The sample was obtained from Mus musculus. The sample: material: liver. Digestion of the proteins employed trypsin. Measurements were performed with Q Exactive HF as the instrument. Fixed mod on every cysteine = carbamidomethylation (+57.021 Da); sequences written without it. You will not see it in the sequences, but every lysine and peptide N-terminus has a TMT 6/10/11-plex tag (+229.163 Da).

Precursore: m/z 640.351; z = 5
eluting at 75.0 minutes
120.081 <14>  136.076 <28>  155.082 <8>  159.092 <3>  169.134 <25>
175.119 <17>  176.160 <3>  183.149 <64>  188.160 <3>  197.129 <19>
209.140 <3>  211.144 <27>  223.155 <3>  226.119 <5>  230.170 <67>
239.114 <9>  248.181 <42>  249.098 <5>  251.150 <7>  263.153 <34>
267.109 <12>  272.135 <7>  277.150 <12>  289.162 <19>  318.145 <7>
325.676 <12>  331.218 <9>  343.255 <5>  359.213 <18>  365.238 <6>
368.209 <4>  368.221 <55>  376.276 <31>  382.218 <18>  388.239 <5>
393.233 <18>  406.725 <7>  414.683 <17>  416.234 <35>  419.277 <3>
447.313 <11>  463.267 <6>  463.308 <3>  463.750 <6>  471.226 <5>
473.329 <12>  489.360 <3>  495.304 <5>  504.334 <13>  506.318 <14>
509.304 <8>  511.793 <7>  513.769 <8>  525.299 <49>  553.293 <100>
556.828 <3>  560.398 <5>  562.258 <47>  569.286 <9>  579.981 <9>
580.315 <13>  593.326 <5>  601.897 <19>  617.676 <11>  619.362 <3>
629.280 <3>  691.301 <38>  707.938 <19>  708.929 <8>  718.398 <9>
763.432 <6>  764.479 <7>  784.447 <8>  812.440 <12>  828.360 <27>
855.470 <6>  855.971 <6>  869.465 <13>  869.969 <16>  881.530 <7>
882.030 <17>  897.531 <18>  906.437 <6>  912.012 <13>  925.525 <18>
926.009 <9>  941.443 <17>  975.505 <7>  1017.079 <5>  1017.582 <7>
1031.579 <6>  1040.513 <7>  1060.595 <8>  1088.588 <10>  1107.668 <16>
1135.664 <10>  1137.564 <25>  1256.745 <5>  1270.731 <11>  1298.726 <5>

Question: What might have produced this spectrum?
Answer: EGHPIYPQLRPGYIPIPVLHEGSENR (90%)

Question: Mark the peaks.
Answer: 175.119: y1 | 289.162: y2 | 562.258: y5 | 691.301: y6 | 828.360: y7 | 414.683: y7^2 | 941.443: y8 | 471.226: y8^2 | 1040.513: y9 | 1137.564: y10 | 569.286: y10^2 | 359.213: b1 | 416.234: b2 | 553.293: b3 | 277.150: b3^2 | 325.676: b4^2 | 763.432: b5 | 382.218: b5^2 | 463.750: b6^2 | 869.465: b13^2 | 579.981: b13^3 | 926.009: b14^2 | 617.676: b14^3 | 272.135: y2-17 | 331.218: a1 | 388.239: a2 | 525.299: a3 | 155.082: int(PG) | 169.134: int(PV-28) | 183.149: int(PI-28) | 197.129: int(PV) | 211.144: int(PI) | 223.155: int(LH-28) | 226.119: int(PQ) | 239.114: int(HE-28) | 249.098: int(HE-18) | 251.150: int(LH) | 267.109: int(HE) | 318.145: int(PGY) | 495.304: int(PQLR) | 136.076: Imm-Y | 230.170: tag ion | 580.315: b13^3 iso1 | 869.969: b13^2 iso1

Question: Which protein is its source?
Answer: BAG family molecular chaperone regulator 3 (Bag3, Q9JLV1), residues 83 to 108.